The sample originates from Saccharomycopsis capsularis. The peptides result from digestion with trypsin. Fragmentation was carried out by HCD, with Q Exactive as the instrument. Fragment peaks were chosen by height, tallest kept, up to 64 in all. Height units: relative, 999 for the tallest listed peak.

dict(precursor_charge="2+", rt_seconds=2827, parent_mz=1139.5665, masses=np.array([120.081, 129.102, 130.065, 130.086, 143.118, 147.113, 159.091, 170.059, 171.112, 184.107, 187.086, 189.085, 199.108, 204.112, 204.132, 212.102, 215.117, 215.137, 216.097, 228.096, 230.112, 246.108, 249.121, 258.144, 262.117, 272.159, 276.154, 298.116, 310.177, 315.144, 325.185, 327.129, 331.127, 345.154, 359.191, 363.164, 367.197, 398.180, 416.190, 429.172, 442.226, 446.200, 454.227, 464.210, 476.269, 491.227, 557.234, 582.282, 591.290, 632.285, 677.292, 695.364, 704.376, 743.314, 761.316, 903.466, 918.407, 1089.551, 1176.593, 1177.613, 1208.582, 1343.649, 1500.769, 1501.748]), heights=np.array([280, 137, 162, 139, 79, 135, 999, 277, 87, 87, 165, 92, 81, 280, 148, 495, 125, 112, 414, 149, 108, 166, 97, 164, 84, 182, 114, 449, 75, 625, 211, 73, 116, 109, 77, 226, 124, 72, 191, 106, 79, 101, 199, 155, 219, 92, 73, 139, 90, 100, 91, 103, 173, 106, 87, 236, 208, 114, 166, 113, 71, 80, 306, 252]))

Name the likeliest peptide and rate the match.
{"WQTTFNPNLSSVAQLDSIEK": "99%"}

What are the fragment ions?
m/z 120.081: immonium F
m/z 129.102: y1-H2O
m/z 130.086: y1-NH3
m/z 147.113: y1
m/z 159.091: immonium W
m/z 258.144: y2-H2O
m/z 276.154: y2
m/z 298.116: b2-NH3
m/z 315.144: b2
m/z 325.185: PNL internal
m/z 345.154: TFN-H2O internal
m/z 363.164: TFN internal
m/z 398.180: b3-H2O
m/z 416.190: b3
m/z 464.210: TTFN internal
m/z 476.269: y4
m/z 591.290: y5
m/z 704.376: y6
m/z 761.316: b6-NH3
m/z 903.466: y8
m/z 1089.551: y10
m/z 1176.593: y11
m/z 1500.769: y14

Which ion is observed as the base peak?
The signal at m/z 159.091 corresponds to immonium W, namely the immonium ion of tryptophan.